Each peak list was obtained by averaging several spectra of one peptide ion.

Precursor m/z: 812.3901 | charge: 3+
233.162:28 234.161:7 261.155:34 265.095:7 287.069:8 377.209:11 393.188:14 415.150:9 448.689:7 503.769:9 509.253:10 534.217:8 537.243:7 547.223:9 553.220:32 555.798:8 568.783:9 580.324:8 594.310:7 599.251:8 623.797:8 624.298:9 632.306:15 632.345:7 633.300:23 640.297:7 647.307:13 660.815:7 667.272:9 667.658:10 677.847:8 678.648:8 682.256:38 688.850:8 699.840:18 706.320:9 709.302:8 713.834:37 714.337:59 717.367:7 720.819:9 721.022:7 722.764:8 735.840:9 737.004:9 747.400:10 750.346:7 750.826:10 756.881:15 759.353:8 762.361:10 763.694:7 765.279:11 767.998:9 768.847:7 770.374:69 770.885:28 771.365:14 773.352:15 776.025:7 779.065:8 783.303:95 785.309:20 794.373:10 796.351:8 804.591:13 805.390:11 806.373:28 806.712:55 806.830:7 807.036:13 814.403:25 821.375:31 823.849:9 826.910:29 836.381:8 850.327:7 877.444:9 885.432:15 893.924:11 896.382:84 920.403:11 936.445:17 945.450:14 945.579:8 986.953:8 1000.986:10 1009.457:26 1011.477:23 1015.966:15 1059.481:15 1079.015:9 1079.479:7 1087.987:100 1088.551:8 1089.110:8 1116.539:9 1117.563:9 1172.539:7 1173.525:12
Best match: FIGSC(+57.02)TKPPQFYIITEC(+57.02)MSR
Reliability: 99%
Other possibilities: n/a
Theoretical neutral mass: 2434.1483 Da | Cleavages seen: 13 of 19
Ion assignments: 393.19 = y3 +MSR, 553.22 = y4 +C(+57.02), 682.26 = y5 +E, 783.30 = y6 +T, 896.38 = y7 +I, 448.69 = y7^2, 1009.46 = y8 +I, 1172.54 = y9 +Y, 821.38 = y13^2, 885.43 = y14^2 +K, 1015.97 = y16^2 +C(+57.02)T, 1059.48 = y17^2 +S, 1087.99 = y18^2 +G, 261.16 = b2 +FI, 794.37 = b7, 1116.54 = b10 +PPQ, 632.31 = b11^2 +F, 713.83 = b12^2 +Y, 770.37 = b13^2 +I, 826.91 = b14^2 +I, 877.44 = b15^2 +T, 765.28 = y6-H2O, 1079.48 = y18-NH3^2, 547.22 = b5-H2O, 623.80 = b11-NH3^2, 233.16 = a2, 1088.55 = a10, 806.37 = precursor-H2O^3, 806.71 = precursor-NH3^3, 633.30 = int PPQFY, 234.16 = a2 iso1, 624.30 = b11-NH3^2 iso1, 714.34 = b12^2 iso1, 770.89 = b13^2 iso1, 807.04 = precursor-NH3^3 iso1

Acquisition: The sample was obtained from Zea mays. Fragmented by CID.